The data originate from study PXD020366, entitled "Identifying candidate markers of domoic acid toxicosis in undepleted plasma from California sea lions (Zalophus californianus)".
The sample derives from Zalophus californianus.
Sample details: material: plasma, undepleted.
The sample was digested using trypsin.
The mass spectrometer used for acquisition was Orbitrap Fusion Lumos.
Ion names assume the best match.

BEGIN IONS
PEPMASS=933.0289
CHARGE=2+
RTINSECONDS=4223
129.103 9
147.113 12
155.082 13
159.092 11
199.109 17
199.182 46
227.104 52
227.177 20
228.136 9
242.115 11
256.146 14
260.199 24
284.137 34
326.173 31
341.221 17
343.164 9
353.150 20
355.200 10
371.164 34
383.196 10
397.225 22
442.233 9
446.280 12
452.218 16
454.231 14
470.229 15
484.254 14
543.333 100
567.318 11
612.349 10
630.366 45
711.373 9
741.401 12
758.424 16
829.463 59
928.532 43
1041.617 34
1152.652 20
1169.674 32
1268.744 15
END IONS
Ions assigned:
147.113: y1
260.199: y2
446.280: y3
543.333: y4
630.366: y5
758.424: y6
829.463: y7
928.532: y8
1041.617: y9
1169.674: y10
1268.744: y11
227.177: b2
129.103: y1-H2O
612.349: y5-H2O
741.401: y6-NH3
1152.652: y10-NH3
199.182: a2
155.082: GP internal
199.109: PE-CO internal
227.104: PE internal
228.136: VQ internal
242.115: SGP internal
326.173: PEV internal
341.221: VQL internal
355.200: LSGP internal
383.196: GPEV internal
397.225: PWL internal
454.231: PEVQ internal
567.318: PEVQL internal
159.092: imm W
Possible identities: {"LLSGPEVQLVAQSPWLK": "99%"}
Calculated monoisotopic mass: 1864.0458 Da
Matched intensity: 81%
Source protein: Complement C4-B-like (LOC113927201, A0A6J2DQU4)
Neutral mass: 1864.043 Da